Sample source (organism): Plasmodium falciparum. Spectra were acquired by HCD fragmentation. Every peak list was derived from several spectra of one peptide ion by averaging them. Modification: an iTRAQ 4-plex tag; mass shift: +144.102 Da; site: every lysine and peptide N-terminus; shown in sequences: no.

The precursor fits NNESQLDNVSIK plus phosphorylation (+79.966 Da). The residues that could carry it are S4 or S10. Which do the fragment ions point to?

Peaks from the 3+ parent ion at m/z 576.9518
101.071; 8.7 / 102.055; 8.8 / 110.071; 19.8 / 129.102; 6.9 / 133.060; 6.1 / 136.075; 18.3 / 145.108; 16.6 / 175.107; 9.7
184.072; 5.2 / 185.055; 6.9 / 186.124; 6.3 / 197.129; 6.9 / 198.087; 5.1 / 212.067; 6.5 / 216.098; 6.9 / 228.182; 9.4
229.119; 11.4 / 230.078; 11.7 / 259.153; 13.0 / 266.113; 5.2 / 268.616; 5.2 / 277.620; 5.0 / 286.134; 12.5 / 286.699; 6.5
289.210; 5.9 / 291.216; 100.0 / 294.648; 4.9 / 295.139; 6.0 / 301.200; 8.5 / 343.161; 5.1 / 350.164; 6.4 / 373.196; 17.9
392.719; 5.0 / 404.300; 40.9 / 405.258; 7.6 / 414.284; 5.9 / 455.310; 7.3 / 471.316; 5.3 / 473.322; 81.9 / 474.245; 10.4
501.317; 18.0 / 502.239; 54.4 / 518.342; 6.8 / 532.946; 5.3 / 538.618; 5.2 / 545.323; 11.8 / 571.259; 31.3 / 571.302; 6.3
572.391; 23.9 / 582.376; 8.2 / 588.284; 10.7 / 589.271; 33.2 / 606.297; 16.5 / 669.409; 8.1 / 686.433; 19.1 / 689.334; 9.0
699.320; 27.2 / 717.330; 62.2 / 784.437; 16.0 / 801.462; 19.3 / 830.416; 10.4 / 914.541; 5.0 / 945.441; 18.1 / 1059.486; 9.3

The modification is on S10: NNESQLDNVS[Phospho]IK. ion(s): b4 at 589.271, b5 at 717.330 and b7 at 945.441 | fits: S10 | does not fit: S4.

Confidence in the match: 99%
Identified fragments: Q immonium at 101.071, E immonium at 102.055, tag ion at 145.108, internal-SQ-H2O at 198.087, internal-SQ at 216.098, internal-LD at 229.119, internal-DN at 230.078, b1 at 259.153, y4-H3PO4 2+ at 286.699, y1 at 291.216, internal-LDN at 343.161, b2 at 373.196, y2 at 404.300, y3-H3PO4 at 473.322, a3 at 474.245, b3 at 502.239, y3 at 571.302, y4-H3PO4 at 572.391, b4 at 589.271, y5-H3PO4 at 686.433, a5 at 689.334, b5-H2O at 699.320, b5 at 717.330, y6-H3PO4 at 801.462, b6 at 830.416, y7-H3PO4 at 914.541, b7 at 945.441, b8 at 1059.486